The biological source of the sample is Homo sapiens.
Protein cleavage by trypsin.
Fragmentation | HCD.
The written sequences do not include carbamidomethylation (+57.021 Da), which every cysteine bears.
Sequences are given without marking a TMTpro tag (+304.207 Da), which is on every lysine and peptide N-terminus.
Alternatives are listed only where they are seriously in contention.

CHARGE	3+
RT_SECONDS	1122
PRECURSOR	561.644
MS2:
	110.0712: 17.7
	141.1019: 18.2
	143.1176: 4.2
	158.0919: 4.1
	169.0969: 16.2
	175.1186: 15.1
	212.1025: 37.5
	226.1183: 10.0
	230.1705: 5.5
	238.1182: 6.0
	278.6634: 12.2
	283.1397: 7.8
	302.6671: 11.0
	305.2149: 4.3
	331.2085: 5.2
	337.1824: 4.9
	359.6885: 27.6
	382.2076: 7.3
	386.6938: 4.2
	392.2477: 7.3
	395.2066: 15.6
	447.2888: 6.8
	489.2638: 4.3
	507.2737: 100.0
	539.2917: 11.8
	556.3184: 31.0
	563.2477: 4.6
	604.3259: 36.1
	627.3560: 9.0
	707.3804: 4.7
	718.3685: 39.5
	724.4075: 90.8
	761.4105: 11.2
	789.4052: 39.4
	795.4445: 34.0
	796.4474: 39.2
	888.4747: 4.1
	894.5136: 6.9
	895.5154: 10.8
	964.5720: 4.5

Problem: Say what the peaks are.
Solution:
141.10  internal AP-CO
158.09  y1-NH3
169.10  internal AP
175.12  y1
212.10  internal PN
226.12  internal PQ
278.66  y5++
283.14  internal PNA
305.21  cleaved tag
331.21  y3
382.21  internal PNAV
392.25  b1
489.26  b2-H2O
507.27  b2
539.29  y5-NH3
556.32  y5
604.33  b3
627.36  y6
707.38  y7-NH3
718.37  b4
724.41  y7
761.41  a5
789.41  b5
795.44  y8
888.47  b6
894.51  y9

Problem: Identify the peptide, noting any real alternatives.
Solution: SDPNAVAPAPQGVR
Est. probability: 0.99